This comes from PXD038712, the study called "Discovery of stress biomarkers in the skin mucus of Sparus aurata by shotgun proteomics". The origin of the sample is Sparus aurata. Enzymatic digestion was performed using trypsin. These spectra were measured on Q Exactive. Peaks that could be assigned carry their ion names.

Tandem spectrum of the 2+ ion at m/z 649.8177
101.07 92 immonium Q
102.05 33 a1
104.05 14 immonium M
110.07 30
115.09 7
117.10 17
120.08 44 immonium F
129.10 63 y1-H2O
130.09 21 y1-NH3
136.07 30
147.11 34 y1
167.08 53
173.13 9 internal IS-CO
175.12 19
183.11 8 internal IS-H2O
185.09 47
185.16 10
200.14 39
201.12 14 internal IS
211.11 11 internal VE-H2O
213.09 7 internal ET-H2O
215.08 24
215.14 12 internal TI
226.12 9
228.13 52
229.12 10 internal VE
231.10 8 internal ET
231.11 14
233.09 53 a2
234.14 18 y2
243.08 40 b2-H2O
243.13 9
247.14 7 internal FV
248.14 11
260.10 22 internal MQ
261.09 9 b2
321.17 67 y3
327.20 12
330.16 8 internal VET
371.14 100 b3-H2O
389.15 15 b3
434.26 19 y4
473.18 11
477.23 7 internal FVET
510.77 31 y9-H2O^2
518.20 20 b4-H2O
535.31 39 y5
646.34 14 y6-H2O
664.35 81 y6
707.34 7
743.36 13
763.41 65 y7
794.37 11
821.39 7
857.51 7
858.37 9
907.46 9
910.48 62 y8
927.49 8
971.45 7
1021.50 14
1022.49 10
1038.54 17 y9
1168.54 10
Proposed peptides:
#1 EMQFVETISSK (confidence 0.99)
Mods: none; Precursor mass error: -1.2 ppm; Intensity explained: 68%; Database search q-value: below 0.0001; Residues whose order the peaks leave open: E1-M2